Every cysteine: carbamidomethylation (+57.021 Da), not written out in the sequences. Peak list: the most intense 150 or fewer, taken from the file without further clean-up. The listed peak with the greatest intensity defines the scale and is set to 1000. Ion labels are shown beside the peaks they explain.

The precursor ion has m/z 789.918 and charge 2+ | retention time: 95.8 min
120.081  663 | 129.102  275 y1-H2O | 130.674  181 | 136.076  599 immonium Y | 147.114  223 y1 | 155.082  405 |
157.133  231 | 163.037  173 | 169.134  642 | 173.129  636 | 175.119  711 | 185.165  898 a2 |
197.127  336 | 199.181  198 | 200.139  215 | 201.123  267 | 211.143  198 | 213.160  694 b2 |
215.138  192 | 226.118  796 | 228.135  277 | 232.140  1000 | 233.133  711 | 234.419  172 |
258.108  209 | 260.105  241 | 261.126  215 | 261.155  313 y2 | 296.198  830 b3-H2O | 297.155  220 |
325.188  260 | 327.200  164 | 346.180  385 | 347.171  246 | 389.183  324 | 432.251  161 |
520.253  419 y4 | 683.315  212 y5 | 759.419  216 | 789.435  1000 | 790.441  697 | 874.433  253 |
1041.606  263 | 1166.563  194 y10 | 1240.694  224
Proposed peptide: VLTVNLANAYMQNK 90%
Molecular formula: C69H115N19O21S; Matched intensity: 26%; Backbone bonds with an ion: 6 of 13; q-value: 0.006; Protein: Beta-barrel assembly-enhancing protease (bepA, B4EY82); Protein positions: 382-395; Protein's organism: Proteus mirabilis

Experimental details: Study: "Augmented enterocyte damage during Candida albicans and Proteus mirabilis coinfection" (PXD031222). The study's record names Candida albicans and Proteus mirabilis HI4320. The sample: strain: HI4320; medium: KBM cell culture medium; treatment: none (unconditioned medium); time: 5 h. Proteolysis was carried out with trypsin. Instrument | Q Exactive HF.